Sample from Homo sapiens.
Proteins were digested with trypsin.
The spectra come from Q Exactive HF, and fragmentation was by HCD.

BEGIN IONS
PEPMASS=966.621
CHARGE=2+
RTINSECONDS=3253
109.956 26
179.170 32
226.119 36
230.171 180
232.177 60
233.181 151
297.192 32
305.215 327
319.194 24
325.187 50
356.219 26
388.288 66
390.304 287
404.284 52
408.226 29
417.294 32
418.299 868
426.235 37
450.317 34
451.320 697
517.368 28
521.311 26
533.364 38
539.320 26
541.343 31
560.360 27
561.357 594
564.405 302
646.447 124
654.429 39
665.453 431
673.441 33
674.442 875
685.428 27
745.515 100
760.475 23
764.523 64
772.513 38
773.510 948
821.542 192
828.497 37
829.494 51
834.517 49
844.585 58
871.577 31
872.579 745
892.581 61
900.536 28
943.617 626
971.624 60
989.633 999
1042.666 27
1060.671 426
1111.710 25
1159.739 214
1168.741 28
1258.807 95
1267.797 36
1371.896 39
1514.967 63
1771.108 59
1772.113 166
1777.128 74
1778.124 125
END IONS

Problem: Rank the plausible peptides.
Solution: (+304.21)-IE(+14.02)LVVAPAGVTLK(+304.21) [0.90]

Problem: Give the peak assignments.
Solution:
226.119 internal-PAG
305.215 whole tag
325.187 internal-PAGV
356.219 internal-E(+14.02)LV
390.304 a(1)
418.299 b(1)
426.235 internal-PAGVT
451.320 y(1)
533.364 a(2)
539.320 internal-PAGVTL
561.357 b(2)
564.405 y(2)
646.447 a(3)
665.453 y(3)
674.442 b(3)
745.515 a(4)
764.523 y(4)
773.510 b(4)
821.542 y(5)
844.585 a(5)
872.579 b(5)
892.581 y(6)
943.617 b(6)
971.624 y(7)-H2O
989.633 y(7)
1042.666 y(8)-H2O
1060.671 y(8)
1111.710 b(8)
1159.739 y(9)
1258.807 y(10)
1267.797 b(10)
1371.896 y(11)

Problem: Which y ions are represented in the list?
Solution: y1, y2, y3, y4, y5, y6, y7, y8, y9, y10 and y11.